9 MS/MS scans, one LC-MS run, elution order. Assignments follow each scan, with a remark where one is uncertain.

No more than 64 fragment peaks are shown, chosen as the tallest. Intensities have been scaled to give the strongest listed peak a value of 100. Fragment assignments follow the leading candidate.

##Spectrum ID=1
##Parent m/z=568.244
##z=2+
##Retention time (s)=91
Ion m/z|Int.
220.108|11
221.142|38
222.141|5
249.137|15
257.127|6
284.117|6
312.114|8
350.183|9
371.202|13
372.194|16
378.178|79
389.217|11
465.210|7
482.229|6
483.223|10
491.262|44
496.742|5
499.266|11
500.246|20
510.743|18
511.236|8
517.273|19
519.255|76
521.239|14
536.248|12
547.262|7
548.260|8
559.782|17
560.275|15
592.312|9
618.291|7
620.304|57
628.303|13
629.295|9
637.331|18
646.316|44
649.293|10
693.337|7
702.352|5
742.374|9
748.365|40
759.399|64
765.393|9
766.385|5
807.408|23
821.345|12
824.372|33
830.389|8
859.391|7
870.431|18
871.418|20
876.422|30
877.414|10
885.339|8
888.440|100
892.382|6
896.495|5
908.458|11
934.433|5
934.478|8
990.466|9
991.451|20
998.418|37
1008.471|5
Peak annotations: 998.418 (y7) | 824.372 (y6) | 312.114 (b2) | 548.260 (y4) | 284.117 (a2)
Plausible peptides:
  HC(pam)FEC(pam)AQR, 90%
Measured neutral mass: 1134.473 Da

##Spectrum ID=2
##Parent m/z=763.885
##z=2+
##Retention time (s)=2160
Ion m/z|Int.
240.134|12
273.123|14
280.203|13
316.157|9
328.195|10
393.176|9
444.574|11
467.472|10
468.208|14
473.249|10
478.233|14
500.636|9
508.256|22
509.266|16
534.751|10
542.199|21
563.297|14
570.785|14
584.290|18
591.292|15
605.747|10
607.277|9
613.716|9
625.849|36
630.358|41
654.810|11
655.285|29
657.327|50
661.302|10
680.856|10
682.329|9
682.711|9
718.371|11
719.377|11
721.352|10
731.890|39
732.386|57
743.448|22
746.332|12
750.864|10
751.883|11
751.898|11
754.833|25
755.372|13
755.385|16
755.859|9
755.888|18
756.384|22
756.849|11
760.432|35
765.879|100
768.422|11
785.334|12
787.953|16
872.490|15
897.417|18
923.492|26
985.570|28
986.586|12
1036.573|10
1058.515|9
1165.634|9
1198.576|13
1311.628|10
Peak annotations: 732.386 (parent-CH4SO^2+ M+1) | 630.358 (y6) | 731.890 (parent-CH4SO^2+) | 625.849 (y11^2+) | 655.285 (b5) | 985.570 (y9) | 508.256 (EHQL internal) | 743.448 (y7) | 542.199 (b4) | 897.417 (b7) | 591.292 (b10^2+) | 872.490 (y8) | 755.372 (parent-NH3^2+) | 534.751 (b9^2+) | 682.329 (b12-NH3^2+)
Plausible peptides:
  M(ox)EHQLELGNLQAK, 99%
Measured neutral mass: 1525.755 Da

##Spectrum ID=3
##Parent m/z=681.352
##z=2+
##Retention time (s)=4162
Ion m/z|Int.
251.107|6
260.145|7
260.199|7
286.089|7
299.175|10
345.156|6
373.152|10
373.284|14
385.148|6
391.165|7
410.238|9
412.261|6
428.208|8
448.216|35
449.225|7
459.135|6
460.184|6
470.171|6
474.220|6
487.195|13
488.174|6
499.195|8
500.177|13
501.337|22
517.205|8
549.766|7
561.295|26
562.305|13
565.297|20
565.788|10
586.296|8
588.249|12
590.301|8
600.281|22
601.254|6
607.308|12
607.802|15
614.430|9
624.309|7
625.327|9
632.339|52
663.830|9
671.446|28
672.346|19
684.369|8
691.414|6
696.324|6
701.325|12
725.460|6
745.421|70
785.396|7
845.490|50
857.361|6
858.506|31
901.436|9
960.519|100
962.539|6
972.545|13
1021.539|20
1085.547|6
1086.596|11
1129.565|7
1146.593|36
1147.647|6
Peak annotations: 960.519 (y8) | 845.490 (y7) | 1146.593 (y9) | 671.446 (y6) | 501.337 (y4) | 565.297 (y9-NH3^2+) | 672.346 (parent-H2O^2+) | 373.284 (y3) | 500.177 (b4-NH3) | 614.430 (y5) | 499.195 (b4-H2O) | 517.205 (b4) | 260.199 (y2) | 1129.565 (y9-NH3) | 385.148 (b3-NH3) | 460.184 (DC(pam)GL internal)
Plausible peptides:
  NTWDC(pam)GLQILK, 99%
Measured neutral mass: 1360.689 Da

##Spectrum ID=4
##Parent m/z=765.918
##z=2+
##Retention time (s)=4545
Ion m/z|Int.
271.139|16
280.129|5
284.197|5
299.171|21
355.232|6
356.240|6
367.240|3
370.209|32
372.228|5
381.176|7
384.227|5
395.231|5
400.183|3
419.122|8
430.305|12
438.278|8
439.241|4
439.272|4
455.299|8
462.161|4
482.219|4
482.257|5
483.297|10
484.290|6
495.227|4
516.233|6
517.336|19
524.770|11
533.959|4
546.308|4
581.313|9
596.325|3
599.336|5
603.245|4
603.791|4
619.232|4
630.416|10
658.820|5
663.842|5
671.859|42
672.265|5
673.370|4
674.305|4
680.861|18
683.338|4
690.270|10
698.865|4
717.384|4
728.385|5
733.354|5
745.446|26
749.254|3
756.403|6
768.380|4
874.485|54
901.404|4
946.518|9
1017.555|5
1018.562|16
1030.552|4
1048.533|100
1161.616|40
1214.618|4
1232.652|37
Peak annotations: 1048.533 (y9) | 874.485 (y8) | 671.859 (y12-H2O^2+) | 1161.616 (y10) | 1232.652 (y11) | 370.209 (b4) | 745.446 (y7) | 299.171 (b3) | 517.336 (y5) | 680.861 (y12^2+) | 271.139 (AQA internal) | 430.305 (y4) | 524.770 (y9^2+) | 483.297 (b5) | 630.416 (y6) | 581.313 (y10^2+) | 455.299 (a5) | 419.122 (C(pam)ED internal) | 384.227 (AQAL internal) | 284.197 (ALV internal) | 901.404 (b8)
Plausible peptides:
  VAQALC(pam)EDLSALVK, 99%
Measured neutral mass: 1529.821 Da

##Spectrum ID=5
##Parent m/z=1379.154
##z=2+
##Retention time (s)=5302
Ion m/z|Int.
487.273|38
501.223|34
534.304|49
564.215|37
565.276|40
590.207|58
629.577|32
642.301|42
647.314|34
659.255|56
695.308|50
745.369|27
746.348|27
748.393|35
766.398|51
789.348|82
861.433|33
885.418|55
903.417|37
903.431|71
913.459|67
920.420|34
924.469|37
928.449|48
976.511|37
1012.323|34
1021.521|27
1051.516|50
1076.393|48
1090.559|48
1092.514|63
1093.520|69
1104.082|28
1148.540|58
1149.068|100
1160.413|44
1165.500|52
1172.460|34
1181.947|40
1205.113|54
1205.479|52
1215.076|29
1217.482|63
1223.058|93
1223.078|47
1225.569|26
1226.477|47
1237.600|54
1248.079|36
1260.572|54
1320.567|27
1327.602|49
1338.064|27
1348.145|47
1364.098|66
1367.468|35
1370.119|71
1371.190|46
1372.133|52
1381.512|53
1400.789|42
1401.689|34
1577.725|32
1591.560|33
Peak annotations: 1223.058 (y22^2+) | 885.418 (b9-H2O) | 903.417 (b9) | 976.511 (y9) | 748.393 (y7) | 745.369 (b7)
Plausible peptides:
  IAQPSM(ox)TASPQTEEFFDLIASSQSR, 60%
  anything else, 40%
Measured neutral mass: 2756.293 Da

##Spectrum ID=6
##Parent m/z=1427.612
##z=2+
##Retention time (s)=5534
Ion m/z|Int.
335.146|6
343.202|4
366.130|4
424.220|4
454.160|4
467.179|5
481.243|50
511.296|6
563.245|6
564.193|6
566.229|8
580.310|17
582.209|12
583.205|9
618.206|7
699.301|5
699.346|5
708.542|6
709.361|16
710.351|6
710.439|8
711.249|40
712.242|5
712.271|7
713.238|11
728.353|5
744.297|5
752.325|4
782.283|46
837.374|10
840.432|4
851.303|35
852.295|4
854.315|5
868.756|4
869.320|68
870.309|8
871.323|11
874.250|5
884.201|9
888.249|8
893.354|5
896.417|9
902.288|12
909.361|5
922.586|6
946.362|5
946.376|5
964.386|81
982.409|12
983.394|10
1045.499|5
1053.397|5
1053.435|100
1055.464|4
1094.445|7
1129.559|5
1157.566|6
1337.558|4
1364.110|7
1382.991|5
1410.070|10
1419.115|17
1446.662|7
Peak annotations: 1053.435 (b10) | 964.386 (b9-H2O) | 869.320 (b8) | 481.243 (y4) | 782.283 (b7) | 711.249 (b6) | 851.303 (b8-H2O) | 580.310 (y5) | 1419.115 (parent-NH3^2+) | 709.361 (y6) | 582.209 (b5) | 982.409 (b9) | 1446.662 (y12) | 564.193 (b5-H2O) | 467.179 (b4) | 343.202 (ASLA internal) | 424.220 (y3) | 366.130 (SYD internal)
Plausible peptides:
  (ac)-SSSYDEASLAPEETTDSFWEVGNYK, 99%
Measured neutral mass: 2853.209 Da

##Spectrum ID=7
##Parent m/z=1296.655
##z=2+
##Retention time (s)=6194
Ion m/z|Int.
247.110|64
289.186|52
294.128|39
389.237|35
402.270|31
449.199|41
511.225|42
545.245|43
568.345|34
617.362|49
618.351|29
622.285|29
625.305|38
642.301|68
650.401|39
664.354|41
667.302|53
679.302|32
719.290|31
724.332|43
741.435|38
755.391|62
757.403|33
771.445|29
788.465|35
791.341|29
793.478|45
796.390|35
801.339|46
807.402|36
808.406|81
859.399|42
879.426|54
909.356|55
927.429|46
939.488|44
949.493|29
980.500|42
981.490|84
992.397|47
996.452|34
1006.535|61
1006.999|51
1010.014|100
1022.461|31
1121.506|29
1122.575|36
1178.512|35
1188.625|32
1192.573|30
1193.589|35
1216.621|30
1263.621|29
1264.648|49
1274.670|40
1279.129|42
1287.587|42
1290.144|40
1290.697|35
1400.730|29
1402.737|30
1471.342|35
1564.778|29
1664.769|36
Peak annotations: 642.301 (b6) | 755.391 (b7) | 1006.535 (y9) | 289.186 (y3) | 617.362 (y6) | 402.270 (y4) | 1192.573 (y11) | 1216.621 (b10) | 1400.730 (b12) | 1263.621 (y12)
Plausible peptides:
  EDAVNILQFWLAADNFQSQLAAK, 90%
Measured neutral mass: 2591.295 Da

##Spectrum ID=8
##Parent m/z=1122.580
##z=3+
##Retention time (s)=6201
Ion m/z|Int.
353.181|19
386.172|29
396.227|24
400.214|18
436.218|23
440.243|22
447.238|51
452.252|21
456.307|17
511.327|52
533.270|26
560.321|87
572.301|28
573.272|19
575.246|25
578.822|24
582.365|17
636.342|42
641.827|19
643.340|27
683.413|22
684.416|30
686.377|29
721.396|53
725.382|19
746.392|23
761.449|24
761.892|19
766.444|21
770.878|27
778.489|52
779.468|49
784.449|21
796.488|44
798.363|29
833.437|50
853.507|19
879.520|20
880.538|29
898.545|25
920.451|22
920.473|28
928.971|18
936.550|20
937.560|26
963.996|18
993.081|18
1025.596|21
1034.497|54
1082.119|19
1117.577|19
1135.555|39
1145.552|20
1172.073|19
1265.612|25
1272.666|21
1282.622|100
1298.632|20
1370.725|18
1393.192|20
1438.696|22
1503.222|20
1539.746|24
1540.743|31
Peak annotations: 1282.622 (y10) | 560.321 (y4) | 1034.497 (y8) | 511.327 (b5) | 778.489 (b8-H2O) | 447.238 (y3) | 833.437 (y6) | 779.468 (b8-NH3) | 796.488 (b8) | 1135.555 (y9) | 1540.743 (y13 M+1) | 920.473 (y7) | 1265.612 (y10-NH3) | 1539.746 (y13) | 746.392 (y5) | 683.413 (b7) | 1438.696 (y12) | 1025.596 (b11) | 879.520 (b9-H2O) | 936.550 (b10-H2O) | 641.827 (y10^2+) | 1370.725 (b14) | 582.365 (b6)
Plausible peptides:
  VILNAATLTGAMDVALGSGATGVFTNSSWLWNK, 99%
Measured neutral mass: 3364.718 Da

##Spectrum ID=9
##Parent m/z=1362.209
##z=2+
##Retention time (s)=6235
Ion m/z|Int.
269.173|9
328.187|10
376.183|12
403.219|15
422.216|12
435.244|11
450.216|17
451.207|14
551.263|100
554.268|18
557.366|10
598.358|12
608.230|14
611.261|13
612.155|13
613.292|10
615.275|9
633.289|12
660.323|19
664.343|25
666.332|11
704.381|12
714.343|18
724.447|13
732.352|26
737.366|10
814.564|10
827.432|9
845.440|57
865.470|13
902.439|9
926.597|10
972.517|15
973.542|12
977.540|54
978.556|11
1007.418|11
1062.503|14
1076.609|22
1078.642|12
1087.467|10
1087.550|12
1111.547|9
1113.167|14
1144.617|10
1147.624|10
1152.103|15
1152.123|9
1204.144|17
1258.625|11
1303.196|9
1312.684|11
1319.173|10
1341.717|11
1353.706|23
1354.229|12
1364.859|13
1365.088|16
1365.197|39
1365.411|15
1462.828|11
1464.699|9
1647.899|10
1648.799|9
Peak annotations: 551.263 (y4) | 845.440 (b8) | 977.540 (y8) | 732.352 (b7) | 664.343 (y5) | 1353.706 (parent-NH3^2+) | 1076.609 (y9) | 714.343 (b7-H2O) | 450.216 (y3) | 1152.103 (y21^2+) | 633.289 (b6) | 1312.684 (y24^2+) | 328.187 (DVL internal) | 615.275 (b6-H2O) | 827.432 (b8-H2O)
Plausible peptides:
  VGYTPDVLTDTTAELAVSLLLTTC(pam)R, 90%
Measured neutral mass: 2722.403 Da

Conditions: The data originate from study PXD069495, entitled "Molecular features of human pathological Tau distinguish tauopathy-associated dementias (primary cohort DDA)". The sample was taken from Homo sapiens. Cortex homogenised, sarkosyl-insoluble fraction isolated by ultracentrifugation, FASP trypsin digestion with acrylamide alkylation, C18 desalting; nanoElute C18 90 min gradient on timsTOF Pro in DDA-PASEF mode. Peptides were produced with trypsin as the protease. Instrument: timsTOF Pro.